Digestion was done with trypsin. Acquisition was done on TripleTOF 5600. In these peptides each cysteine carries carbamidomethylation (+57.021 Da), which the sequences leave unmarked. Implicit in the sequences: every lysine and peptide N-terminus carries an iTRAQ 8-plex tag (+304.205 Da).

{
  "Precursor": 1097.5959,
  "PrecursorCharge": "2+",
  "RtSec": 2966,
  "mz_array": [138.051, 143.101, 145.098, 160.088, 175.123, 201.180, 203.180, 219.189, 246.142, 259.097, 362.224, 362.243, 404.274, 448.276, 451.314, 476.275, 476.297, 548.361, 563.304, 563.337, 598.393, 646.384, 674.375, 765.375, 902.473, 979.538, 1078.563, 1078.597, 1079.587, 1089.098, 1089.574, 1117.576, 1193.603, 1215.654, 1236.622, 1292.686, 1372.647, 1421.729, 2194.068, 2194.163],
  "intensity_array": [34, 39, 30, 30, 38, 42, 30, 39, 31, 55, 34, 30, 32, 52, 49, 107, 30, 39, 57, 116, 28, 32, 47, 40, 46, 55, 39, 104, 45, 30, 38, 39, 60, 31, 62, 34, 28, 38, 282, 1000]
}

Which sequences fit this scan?
GNPTVEVDVTLSDGIFAR (0.99)

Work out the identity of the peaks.
448.28: a2
476.28: b2
563.34: y5
646.38: a4
674.38: b4
765.38: y7
902.47: b6
979.54: y9
1078.60: y10
1193.60: y11
1215.65: b9
1292.69: y12
1421.73: y13
2194.16: precursor